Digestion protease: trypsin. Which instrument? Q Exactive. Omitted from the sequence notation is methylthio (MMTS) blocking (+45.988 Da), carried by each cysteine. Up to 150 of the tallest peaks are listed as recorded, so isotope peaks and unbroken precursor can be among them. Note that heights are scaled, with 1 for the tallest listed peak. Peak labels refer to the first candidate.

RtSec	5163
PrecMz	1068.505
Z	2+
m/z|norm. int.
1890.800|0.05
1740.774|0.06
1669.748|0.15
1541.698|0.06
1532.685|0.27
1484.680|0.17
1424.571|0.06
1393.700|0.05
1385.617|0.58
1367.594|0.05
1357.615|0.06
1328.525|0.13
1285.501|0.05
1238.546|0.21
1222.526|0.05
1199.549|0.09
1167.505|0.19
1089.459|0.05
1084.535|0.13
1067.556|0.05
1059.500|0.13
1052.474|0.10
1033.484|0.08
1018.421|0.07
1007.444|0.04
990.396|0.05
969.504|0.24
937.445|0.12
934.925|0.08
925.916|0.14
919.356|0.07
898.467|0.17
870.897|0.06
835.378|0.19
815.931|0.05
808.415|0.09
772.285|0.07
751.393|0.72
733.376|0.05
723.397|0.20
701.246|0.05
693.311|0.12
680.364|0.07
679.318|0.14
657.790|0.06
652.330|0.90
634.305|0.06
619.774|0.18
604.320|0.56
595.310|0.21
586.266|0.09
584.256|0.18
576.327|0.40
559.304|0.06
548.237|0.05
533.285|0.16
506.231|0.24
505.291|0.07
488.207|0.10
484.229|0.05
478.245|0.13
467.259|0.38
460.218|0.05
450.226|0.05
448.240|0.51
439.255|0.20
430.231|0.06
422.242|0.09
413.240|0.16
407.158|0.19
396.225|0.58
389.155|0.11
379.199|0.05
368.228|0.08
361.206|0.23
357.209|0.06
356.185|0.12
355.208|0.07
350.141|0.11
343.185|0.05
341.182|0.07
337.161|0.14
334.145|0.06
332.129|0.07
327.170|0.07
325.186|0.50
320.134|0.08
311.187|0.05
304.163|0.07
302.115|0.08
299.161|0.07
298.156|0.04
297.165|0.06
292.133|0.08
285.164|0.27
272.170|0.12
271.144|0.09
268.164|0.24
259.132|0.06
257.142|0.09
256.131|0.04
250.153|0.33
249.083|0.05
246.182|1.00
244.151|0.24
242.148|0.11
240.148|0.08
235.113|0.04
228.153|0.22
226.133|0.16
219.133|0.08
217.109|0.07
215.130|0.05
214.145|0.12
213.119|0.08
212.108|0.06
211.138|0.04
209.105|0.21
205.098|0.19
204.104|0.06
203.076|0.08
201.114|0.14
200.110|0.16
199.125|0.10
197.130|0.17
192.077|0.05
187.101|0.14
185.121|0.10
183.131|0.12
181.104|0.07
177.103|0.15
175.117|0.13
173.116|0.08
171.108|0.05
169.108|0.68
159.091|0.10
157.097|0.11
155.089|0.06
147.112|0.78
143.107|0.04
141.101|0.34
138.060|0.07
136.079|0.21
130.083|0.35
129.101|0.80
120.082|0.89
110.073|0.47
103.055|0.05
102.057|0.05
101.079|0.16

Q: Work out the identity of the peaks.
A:
- y1, 147.11
- y2, 246.18
- y3, 361.21
- y4, 448.24
- y5, 595.31
- y6, 652.33
- y8, 898.47
- y9, 969.50
- y10, 1084.54
- y11, 1199.55
- y14, 1532.69
- y15, 1669.75
- y15++, 835.38
- y16, 1740.77
- y16++, 870.90
- y17++, 934.93
- b3, 268.16
- b4, 396.23
- b5, 467.26
- b6, 604.32
- b7, 751.39
- b8, 808.42
- b9, 937.45
- b10, 1052.47
- b11, 1167.51
- b11++, 584.26
- b12, 1238.55
- b12++, 619.77
- b13, 1385.62
- b13++, 693.31
- b14, 1484.68
- b15, 1541.70
- y1-H2O, 129.10
- y4-H2O, 430.23
- y17-H2O++, 925.92
- b3-H2O, 250.15
- b4-NH3, 379.20
- b7-H2O, 733.38
- b13-H2O, 1367.59
- a2, 141.10
- a4, 368.23
- a6, 576.33
- a7, 723.40
- a13, 1357.62
- prec-H2O++, 1059.50
- internal VG, 157.10
- internal FG-CO, 177.10
- internal PV, 197.13
- internal FG, 205.10
- internal AH, 209.11
- internal FVG, 304.16
- internal PVQ, 325.19
- internal QAH, 337.16
- internal GFSD, 407.16
- internal QAHF, 484.23
- internal PVQAH, 533.29
- H immonium, 110.07
- F immonium, 120.08

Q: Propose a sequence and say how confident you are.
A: APVQAHFGEDDAFVGFSDVK - confident

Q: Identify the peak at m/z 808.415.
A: The peak at m/z 808.415 is assigned to b8, which represents the first 8 residues (APVQAHFG), charge 1+.

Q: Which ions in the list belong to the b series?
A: b3, b4, b5, b6, b7, b8, b9, b10, b11, b12, b13, b14 and b15.

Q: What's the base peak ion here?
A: m/z 246.182 is identified as y2, representing the last 2 residues (VK), charge 1+.

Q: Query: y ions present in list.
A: y1, y2, y3, y4, y5, y6, y8, y9, y10, y11, y14, y15, y16 and y17.